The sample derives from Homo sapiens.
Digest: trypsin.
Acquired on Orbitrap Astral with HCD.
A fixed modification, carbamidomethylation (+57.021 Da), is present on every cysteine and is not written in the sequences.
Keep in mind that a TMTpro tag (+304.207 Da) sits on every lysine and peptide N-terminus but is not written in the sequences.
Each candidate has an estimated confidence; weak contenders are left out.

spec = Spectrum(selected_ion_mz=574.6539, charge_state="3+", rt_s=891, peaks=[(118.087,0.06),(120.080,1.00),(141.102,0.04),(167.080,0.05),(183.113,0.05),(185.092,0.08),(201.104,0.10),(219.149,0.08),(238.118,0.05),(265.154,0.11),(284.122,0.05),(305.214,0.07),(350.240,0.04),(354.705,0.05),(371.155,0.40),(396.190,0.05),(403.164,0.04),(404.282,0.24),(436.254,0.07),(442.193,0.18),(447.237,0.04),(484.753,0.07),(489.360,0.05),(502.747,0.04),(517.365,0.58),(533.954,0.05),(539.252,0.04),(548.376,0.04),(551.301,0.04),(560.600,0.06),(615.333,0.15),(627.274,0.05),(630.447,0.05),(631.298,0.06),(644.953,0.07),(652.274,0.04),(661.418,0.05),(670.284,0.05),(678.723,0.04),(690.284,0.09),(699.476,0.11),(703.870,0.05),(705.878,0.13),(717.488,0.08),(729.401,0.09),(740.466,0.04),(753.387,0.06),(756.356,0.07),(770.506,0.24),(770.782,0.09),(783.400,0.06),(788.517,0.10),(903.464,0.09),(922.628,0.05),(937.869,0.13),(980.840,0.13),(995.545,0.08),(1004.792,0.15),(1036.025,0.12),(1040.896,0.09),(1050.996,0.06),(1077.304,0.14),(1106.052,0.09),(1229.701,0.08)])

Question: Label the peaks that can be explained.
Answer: y1 (118.087), y2 (265.154), y3 (396.190), b1 (404.282), b2 (517.365), b3 (630.447), b4 (717.488), b5 (788.517), b10 (1229.701), b4-H2O (699.476), b5-H2O (770.506), DAP internal (284.122), PSAD internal (371.155), PSADA internal (442.193), imm F (120.080), tag ion (305.214)

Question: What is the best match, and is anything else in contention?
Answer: VIISAPSADAPMFV
Match probability: 0.99

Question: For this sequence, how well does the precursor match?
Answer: The deviation from the calculated m/z of 574.6538 is +0.3 ppm.

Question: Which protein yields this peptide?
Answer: Glyceraldehyde-3-phosphate dehydrogenase (GAPDH, P04406), residues 119 to 132.

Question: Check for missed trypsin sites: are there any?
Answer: Count: 0.